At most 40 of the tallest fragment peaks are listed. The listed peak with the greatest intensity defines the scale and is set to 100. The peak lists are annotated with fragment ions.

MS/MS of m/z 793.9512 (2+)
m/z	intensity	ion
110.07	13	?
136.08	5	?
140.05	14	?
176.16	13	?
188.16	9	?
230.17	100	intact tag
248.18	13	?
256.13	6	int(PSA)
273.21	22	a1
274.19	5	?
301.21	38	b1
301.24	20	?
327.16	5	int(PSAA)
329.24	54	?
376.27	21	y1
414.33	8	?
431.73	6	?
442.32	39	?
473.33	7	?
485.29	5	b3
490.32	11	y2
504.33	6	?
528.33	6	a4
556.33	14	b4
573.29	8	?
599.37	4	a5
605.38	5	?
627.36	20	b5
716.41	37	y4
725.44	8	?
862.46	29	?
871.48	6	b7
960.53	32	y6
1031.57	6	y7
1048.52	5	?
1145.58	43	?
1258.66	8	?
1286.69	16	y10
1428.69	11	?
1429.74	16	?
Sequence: [TMT6plex]-APSAAPFPENK[TMT6plex] (prob. 0.99)
Chemical formula: C67[13C]8H117N15[15N]2O20 | Mass error: +0.5 ppm | Explained intensity: 50% | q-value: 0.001 | Protein match: Thiaminase-2/PQQC domain-containing protein (NEMVEDRAFT_v1g240789, A7RUI4) | Position in protein: 37-47 | Organism: Nematostella vectensis | Order not fixed by the main ion series: P2-S3, P6-F7, P8-E9

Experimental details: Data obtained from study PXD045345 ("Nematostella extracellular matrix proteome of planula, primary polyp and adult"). Origin (species): Nematostella vectensis. Sample details: material: decellularized mesoglea (extracellular matrix). Enzyme used for proteolysis: trypsin. The experiment used Q Exactive as its mass spectrometer.